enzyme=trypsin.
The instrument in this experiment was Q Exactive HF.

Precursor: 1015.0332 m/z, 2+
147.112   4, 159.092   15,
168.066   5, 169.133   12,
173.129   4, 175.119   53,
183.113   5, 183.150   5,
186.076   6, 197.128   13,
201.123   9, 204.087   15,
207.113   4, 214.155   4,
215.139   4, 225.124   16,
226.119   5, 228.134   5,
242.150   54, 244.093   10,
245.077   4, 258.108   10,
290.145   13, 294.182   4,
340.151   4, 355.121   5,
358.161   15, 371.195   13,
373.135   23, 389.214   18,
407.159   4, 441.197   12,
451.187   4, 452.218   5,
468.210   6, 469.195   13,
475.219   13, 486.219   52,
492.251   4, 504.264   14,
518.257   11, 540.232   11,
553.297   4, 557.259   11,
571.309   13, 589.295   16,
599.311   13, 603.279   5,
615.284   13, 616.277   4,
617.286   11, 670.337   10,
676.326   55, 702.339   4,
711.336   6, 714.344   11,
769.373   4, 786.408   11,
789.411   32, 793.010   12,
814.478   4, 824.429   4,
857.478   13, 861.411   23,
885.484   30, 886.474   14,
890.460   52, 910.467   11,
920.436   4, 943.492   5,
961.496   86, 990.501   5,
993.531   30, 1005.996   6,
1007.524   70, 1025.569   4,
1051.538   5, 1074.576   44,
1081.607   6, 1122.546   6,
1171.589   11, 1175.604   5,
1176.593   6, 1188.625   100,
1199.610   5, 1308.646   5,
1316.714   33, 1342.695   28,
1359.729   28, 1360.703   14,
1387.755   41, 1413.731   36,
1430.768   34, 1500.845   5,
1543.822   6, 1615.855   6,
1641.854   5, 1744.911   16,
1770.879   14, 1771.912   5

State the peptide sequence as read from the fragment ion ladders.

For precursor m/z 1015.0332 and charge 2+: neutral mass 2028.052 Da.

y series, reading in from the C-terminus, initial value water plus a proton (19.018):
y1 175.119: +156.101 = R
y2 290.145: +115.026 = D
y3 389.214: +99.069 = V
y4 518.257: +129.043 = E
y5 589.295: +71.038 = A
y6 676.326: +87.031 = S
y7 789.411: +113.085 = L/I
y8 890.460: +101.049 = T
y9 961.496: +71.036 = A
y10 1074.576: +113.080 = L/I
y11 1188.625: +114.049 = N
y12 1359.729: +171.104 = K(+43.01)
y13 1430.768: +71.039 = A
From the final y ion to the whole peptide (MH+): 598.29 = a gap, not read here

b ladder (N-terminus first), start = proton (1.007):
b2 242.150: +241.143 = a gap (could be L/I + Q, in either order)
b3 371.195: +129.045 = E
b4 486.219: +115.024 = D
b5 599.311: +113.092 = L/I
b6 670.337: +71.026 = A

Result: [gap 241.143]EDLAK[Carbamyl]NLATLSAEVDR, incomplete where a mass is shown. L = Leu or Ile.

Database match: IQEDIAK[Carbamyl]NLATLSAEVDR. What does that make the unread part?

241.143: IQ, 241.143 by calculation
Its calculated mass is 2028.049 Da, and the precursor gives 2028.052.

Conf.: 0.90
Interpreted peaks:
mz,ion
175.12,y1
290.15,y2
389.21,y3
518.26,y4
589.30,y5
676.33,y6
789.41,y7
890.46,y8
961.50,y9
1074.58,y10
1188.63,y11
1359.73,y12
1430.77,y13
242.15,b2
371.20,b3
486.22,b4
599.31,b5
670.34,b6
943.49,y9-H2O
1171.59,y11-NH3
1342.70,y12-NH3
1413.73,y13-NH3
1641.85,y15-NH3
1770.88,y16-NH3
225.12,b2-NH3
468.21,b4-H2O
469.20,b4-NH3
1051.54,b9-NH3
214.16,a2
571.31,a5
173.13,internal LS-CO
183.11,internal LS-H2O
197.13,internal TL-H2O
201.12,internal LS
215.14,internal TL
228.13,internal NL
245.08,internal ED
258.11,internal QE
340.15,internal EDI-H2O
358.16,internal EDI
373.14,internal QED